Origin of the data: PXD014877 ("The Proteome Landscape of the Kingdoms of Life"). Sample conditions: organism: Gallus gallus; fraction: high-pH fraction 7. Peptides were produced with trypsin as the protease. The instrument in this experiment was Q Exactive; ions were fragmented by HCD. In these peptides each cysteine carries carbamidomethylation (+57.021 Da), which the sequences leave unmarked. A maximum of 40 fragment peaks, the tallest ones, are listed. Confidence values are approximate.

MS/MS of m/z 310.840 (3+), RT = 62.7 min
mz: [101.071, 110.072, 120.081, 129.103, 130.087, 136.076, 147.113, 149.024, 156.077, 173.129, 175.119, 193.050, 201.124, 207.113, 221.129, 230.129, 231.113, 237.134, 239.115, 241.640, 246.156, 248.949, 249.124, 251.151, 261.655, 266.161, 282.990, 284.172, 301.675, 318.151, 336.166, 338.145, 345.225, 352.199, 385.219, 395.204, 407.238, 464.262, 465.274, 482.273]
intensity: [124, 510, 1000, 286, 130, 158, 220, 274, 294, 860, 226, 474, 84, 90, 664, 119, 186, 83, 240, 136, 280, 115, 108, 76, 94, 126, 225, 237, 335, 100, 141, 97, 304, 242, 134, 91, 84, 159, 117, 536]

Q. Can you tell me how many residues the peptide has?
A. It has 8 residues.

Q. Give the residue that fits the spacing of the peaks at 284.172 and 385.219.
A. Subtraction gives 101.047, which matches the residue mass of threonine (T) (101.048).

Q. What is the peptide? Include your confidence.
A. TFSIPTHK (99%)

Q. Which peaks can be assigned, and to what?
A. 110.072 immonium H, 120.081 immonium F, 129.103 y1-H2O, 130.087 y1-NH3, 147.113 y1, 173.129 internal SI-CO, 201.124 internal SI, 221.129 a2, 231.113 b2-H2O, 239.115 internal TH, 241.640 y4++, 249.124 b2, 266.161 y2-H2O, 284.172 y2, 336.166 internal PTH, 385.219 y3, 464.262 y4-H2O, 482.273 y4

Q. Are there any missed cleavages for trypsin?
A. The peptide contains none.

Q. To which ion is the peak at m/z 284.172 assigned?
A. The ion observed at m/z 284.172 is y2. It represents the last 2 residues (HK), charge 1+.